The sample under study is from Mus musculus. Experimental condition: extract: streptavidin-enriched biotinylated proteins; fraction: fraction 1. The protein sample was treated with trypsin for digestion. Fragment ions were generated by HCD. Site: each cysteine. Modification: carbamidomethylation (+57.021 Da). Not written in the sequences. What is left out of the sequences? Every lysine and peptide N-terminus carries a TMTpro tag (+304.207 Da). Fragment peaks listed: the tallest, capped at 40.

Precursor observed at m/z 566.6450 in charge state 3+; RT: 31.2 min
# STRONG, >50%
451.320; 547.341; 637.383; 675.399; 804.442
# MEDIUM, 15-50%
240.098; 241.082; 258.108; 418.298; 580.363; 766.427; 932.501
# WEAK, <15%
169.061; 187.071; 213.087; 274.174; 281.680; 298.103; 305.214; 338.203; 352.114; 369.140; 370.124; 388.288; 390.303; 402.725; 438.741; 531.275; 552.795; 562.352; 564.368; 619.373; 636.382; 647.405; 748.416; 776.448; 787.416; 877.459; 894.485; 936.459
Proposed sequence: LEQEQEGEK (confident)
Mods: only the fixed ones; Backbone bonds with an ion: 8 of 8; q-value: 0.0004; Source protein: Beta-adducin (Add2, Q9QYB8); Taxon: Mus musculus; Neutral mass: 1696.913 Da
Peak identities: 451.320 = y1, 580.363 = y2, 637.383 = y3, 766.427 = y4, 894.485 = y5, 418.298 = b1, 547.341 = b2, 675.399 = b3, 804.442 = b4, 932.501 = b5, 562.352 = y2-H2O, 281.680 = y2-H2O²⁺, 619.373 = y3-H2O, 748.416 = y4-H2O, 877.459 = y5-NH3, 438.741 = y5-H2O²⁺, 787.416 = b4-NH3, 390.303 = a1, 647.405 = a3, 776.448 = a4, 169.061 = int EG-H2O, 187.071 = int EG, 240.098 = int EQ-H2O, 258.108 = int EQ, 305.214 = intact tag